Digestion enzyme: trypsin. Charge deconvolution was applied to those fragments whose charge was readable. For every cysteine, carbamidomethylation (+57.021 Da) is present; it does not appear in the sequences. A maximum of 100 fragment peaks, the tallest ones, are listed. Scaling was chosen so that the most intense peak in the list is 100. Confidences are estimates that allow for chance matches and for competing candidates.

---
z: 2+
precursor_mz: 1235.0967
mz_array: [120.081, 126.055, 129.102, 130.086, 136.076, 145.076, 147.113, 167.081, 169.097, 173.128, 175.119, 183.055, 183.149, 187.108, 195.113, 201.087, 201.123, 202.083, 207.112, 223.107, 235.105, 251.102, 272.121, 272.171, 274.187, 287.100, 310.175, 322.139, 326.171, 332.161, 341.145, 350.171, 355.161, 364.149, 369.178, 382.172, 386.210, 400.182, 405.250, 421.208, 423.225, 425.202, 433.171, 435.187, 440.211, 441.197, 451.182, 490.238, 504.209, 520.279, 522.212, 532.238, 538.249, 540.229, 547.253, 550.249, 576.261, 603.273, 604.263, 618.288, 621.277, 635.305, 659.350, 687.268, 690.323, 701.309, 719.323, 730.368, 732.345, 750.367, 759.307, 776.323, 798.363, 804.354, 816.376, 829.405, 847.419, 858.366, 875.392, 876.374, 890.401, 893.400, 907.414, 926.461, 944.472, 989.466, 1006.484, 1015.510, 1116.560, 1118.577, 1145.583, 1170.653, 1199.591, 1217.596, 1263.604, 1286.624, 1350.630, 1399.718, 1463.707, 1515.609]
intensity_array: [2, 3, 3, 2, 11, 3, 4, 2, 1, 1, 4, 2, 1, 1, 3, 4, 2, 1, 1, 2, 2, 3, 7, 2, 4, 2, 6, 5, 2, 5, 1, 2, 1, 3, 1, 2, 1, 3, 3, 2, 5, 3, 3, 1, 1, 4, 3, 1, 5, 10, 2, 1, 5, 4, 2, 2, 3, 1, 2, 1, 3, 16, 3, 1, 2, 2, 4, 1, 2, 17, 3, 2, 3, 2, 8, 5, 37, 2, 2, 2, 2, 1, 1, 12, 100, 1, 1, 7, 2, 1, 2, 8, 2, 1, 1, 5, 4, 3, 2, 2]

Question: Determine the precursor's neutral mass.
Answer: It comes to 2468.179 Da, via (m/z − 1.00728) × 2.

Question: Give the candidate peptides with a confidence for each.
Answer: VSYAEANSALLSM[Oxidation]TAPPPLDDYK
Conf.: near certain, 99%
Other possibilities: n/a

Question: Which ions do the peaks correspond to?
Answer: 944.472 [y8], 847.419 [y7], 750.367 [y6], 635.305 [y5-H2O], 926.461 [y8-H2O], 136.076 [Imm-Y], 520.279 [internal PPPLD], 1015.510 [y9], 272.121 [internal AEA], 310.175 [y2], 829.405 [y7-H2O], 423.225 [internal PPLD], 1286.624 [y12-CH4SO], 322.139 [internal SYA], 538.249 [internal PPLDD], 332.161 [b3-H2O], 441.197 [internal PLDD], 201.087 [internal AE], 147.113 [y1], 1350.630 [y12], 540.229 [y4], 129.102 [y1-H2O], 405.250 [internal PPPL], 425.202 [y3], 251.102 [internal SY], 451.182 [internal SYAE], 1399.718 [y13-CH4SO], 195.113 [internal PP], 364.149 [internal YAE], 350.171 [b3], 804.354 [b8-H2O], 421.208 [b4], 1116.560 [y10], 1463.707 [y13], 1199.591 [y11-CH4SO], 550.249 [b5], 201.123 [internal LS], 130.086 [y1-NH3], 701.309 [internal PPLDDY], 875.392 [b9-H2O], 876.374 [b9-NH3], 604.263 [internal PLDDY], 223.107 [internal SY-CO], 326.171 [internal PLD], 893.400 [b9], 1006.484 [b10], 603.273 [b6-H2O], 173.128 [internal LS-CO], 532.238 [b5-H2O], 169.097 [b2-H2O], 989.466 [b10-NH3], 435.187 [internal YAEA], 202.083 [internal NS], 187.108 [b2]